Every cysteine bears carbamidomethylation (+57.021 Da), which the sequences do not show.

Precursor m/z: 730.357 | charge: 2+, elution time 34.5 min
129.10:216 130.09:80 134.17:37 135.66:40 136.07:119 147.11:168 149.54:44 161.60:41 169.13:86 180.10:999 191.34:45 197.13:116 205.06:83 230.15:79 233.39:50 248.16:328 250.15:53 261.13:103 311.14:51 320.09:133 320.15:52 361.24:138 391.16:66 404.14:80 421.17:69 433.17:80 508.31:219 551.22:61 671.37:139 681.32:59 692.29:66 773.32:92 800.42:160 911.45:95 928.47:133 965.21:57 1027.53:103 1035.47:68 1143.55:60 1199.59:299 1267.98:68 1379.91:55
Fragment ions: y1 +K at 147.11 | y2 +T at 248.16 | y3 +I at 361.24 | y4 +F at 508.31 | y5 +Y at 671.37 | y6 +E at 800.42 | y7 +Q at 928.47 | y8 +V at 1027.53 | y10 +GD at 1199.59 | b2 +LM(ox) at 261.13 | b4 +GD at 433.17 | y1-H2O at 129.10 | y1-NH3 at 130.09 | y2-H2O at 230.15 | y7-NH3 at 911.45 | b2-CH4SO at 197.13 | b9-CH4SO at 1035.47 | internal-M(ox)G at 205.06 | internal-YF at 311.14 | internal-M(ox)GD at 320.09 | internal-QEY at 421.17 | imm(Y) at 136.07
Best hit: LM(ox)GDVQEYFITK
Confidence: 99%
Could also be: none
PTMs: oxidation on M2 | Chemical formula: C66H102N14O21S | Monoisotopic mass: 1458.7065 Da | Explained intensity: 59% | Cleavages seen: 9 of 11 | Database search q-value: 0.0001 | Organism: Flavobacterium johnsoniae

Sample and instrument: Sample species: Flavobacterium johnsoniae UW101. The sample: strain: UW101; material: soluble fraction; extract: SDS-PAGE gel bands, trypsin digest. Proteolysis: trypsin. Mass spectrometer used: Orbitrap Fusion Lumos.